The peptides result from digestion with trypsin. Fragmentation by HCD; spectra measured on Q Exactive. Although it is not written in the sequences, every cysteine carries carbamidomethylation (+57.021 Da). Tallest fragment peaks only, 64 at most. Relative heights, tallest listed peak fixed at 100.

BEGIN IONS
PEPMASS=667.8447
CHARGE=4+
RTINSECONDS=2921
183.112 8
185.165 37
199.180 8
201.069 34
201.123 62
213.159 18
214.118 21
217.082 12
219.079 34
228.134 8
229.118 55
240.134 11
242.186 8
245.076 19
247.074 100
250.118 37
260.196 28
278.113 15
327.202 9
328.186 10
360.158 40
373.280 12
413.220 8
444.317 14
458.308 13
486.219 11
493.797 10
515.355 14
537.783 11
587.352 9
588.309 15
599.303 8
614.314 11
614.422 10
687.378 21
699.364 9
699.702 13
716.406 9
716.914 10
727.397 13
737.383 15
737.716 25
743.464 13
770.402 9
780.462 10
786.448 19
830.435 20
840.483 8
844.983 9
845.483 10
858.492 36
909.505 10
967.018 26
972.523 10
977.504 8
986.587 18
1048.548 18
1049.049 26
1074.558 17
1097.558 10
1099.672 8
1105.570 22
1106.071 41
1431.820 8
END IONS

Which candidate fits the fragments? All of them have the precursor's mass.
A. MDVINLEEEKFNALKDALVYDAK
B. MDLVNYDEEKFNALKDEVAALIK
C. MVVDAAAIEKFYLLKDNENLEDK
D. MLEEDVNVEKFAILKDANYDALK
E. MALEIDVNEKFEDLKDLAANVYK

Answer B: MDLVNYDEEKFNALKDEVAALIK.

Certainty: 99%
Fragment ions:
mz,ion
185.165,int. LV-CO
201.123,int. DL-CO
213.159,int. LV
214.118,int. VN
219.079,a2
229.118,int. DL
242.186,y2-H2O
247.074,b2
250.118,int. NY-CO
260.196,y2
278.113,int. NY
327.202,int. LVN
328.186,int. DLV
360.158,b3
373.280,y3
444.317,y4
493.797,y9 2+
515.355,y5
614.422,y6
699.364,y18 3+
699.702,y18 3+ isotope
737.383,y19 3+
737.716,y19 3+ isotope
743.464,y7
770.402,y20 3+
780.462,y14 2+
840.483,y8-H2O
844.983,y15 2+
845.483,y15 2+ isotope
858.492,y8
909.505,y16 2+
967.018,y17 2+
986.587,y9
1048.548,y18 2+
1049.049,y18 2+ isotope
1099.672,y10
1105.570,y19 2+
1106.071,y19 2+ isotope
1431.820,y13
Probable co-eluting peptide: DESVESGVNLWVVADNIR (3+), giving b2 245.076, y5 588.309, y6 687.378, y7 786.448, y8 972.523